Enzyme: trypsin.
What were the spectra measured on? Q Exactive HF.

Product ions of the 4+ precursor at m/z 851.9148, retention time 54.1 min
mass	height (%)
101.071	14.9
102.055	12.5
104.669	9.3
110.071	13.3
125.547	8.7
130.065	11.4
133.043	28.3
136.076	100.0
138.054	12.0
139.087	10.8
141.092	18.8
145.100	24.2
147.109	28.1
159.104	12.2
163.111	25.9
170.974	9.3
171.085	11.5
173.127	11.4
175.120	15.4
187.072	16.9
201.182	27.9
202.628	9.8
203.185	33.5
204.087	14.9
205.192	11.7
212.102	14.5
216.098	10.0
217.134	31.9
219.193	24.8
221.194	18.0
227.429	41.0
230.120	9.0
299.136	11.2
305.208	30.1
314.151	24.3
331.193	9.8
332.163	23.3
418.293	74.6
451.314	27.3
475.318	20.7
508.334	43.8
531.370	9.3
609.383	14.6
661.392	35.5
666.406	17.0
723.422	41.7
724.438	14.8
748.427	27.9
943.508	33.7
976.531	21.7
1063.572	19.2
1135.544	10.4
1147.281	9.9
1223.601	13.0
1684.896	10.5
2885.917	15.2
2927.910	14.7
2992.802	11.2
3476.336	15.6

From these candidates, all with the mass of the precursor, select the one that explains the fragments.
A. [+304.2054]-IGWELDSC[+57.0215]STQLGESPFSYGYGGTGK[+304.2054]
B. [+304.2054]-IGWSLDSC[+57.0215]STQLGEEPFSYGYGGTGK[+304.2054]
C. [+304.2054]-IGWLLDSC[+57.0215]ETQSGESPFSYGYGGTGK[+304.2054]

[+304.2054]-IGWSLDSC[+57.0215]STQLGEEPFSYGYGGTGK[+304.2054], labeled B. Ion matches (b and y): 9 for A, 13 for B and 9 for C.

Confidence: 0.99
Labelled peaks: 451.31: y1 | 508.33: y2 | 609.38: y3 | 666.41: y4 | 723.42: y5 | 943.51: y7 | 418.29: b1 | 475.32: b2 | 661.39: b3 | 748.43: b4 | 976.53: b6 | 1063.57: b7 | 1223.60: b8 | 1135.54: p³⁺ | 216.10: internal-GGT | 101.07: imm. Q | 102.06: imm. E | 133.04: imm. C(cam) | 136.08: imm. Y | 305.21: intact tag